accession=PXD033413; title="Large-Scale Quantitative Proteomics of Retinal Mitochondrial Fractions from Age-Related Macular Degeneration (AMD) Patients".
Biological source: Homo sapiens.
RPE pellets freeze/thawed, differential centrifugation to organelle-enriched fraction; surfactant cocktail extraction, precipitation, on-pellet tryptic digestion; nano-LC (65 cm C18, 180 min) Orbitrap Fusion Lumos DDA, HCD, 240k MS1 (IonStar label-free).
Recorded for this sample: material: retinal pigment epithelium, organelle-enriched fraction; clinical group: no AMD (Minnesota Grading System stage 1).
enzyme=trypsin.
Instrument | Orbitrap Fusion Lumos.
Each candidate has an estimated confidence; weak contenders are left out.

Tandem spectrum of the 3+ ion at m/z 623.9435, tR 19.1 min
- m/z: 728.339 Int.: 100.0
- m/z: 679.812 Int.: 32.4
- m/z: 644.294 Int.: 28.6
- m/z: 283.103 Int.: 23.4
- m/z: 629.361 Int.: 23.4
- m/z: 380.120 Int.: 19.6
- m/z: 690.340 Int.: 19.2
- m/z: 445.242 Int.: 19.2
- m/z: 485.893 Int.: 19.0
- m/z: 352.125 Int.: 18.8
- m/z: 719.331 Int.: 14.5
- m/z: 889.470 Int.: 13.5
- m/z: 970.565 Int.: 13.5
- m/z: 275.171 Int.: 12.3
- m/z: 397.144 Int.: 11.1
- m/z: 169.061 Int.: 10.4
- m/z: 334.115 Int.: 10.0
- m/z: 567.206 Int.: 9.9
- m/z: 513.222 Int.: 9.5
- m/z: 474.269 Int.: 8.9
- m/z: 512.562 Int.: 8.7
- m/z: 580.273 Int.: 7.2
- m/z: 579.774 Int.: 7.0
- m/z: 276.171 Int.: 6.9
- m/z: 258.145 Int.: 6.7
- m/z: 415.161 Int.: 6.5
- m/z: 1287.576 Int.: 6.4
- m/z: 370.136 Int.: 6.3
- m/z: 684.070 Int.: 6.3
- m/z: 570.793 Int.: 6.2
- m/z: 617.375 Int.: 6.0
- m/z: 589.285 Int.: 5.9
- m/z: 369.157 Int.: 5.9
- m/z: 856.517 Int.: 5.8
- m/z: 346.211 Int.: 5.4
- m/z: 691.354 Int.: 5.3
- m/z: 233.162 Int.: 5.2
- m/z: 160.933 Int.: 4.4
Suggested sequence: EGNNPAEN(-nh3)GDAKTDQAQK - 0.70
Observed mass: 1868.809 Da
Fragment assignments: y2 = 275.17 | y3 = 346.21 | y4 = 474.27 | y5 = 589.29 | y6 = 690.34 | y8 = 889.47 | y8++ = 445.24 | y11++ = 579.77 | y12 = 1287.58 | y12++ = 644.29 | y13++ = 679.81 | y14++ = 728.34 | b4 = 415.16 | y2-NH3 = 258.15 | y14-H2O++ = 719.33 | b2-H2O = 169.06 | b3-H2O = 283.10 | b4-H2O = 397.14 | int. PAEN(-nh3)GD = 567.21 | y11++ 13C = 580.27